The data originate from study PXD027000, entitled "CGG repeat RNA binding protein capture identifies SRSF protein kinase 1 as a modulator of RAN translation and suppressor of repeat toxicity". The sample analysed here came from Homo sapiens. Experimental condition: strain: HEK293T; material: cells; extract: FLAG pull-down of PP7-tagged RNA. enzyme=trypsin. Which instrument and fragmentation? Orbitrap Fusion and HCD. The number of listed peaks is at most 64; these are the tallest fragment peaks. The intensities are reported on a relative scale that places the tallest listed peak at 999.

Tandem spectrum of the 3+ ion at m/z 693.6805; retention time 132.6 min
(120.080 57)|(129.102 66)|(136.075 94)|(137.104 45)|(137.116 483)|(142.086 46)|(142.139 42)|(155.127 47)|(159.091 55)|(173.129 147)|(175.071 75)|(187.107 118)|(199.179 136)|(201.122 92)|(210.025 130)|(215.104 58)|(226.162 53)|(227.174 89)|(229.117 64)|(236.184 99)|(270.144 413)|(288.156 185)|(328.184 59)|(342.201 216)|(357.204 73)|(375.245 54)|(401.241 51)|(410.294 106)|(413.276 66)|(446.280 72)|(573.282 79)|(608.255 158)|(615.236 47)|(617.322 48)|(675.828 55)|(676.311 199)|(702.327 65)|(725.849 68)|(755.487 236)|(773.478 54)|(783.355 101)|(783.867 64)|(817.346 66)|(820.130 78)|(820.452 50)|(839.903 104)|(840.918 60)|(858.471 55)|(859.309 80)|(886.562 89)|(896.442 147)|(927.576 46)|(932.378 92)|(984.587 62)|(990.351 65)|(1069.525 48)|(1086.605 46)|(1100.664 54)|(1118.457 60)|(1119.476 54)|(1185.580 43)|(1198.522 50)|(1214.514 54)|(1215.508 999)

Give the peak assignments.
y1+ at 155.127, y2+ at 226.162, y3+ at 357.204, y5+ at 573.282, y6+ at 702.327, y7+ at 817.346, y8+ at 932.378, y9+ at 1118.457, y10+ at 1215.508, y10++ at 608.255, y11++ at 676.311, y12++ at 725.849, y13++ at 783.355, y14++ at 839.903, y15++ at 896.442, b2+ at 175.071, b3+ at 288.156, b4+ at 401.241, y1-H2O+ at 137.116, b3-H2O+ at 270.144, internal SI-CO at 173.129, internal DV-CO at 187.107, internal IL-CO at 199.179, internal SI at 201.122, internal DV at 215.104, internal IL at 227.174, internal LD at 229.117, internal VK(+8) at 236.184, internal LDV at 328.184, internal LLD at 342.201, W immonium at 159.091

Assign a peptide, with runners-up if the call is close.
SSILLDVK(+8)PWDDETDMAK(+8) (confident)

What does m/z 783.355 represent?
The ion at m/z 783.355 is y13++, corresponding to the last 13 residues (DVKPWDDETDMAK), charge 2+.

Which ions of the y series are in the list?
y1, y2, y3, y5, y6, y7, y8, y9, y10, y11, y12, y13, y14 and y15.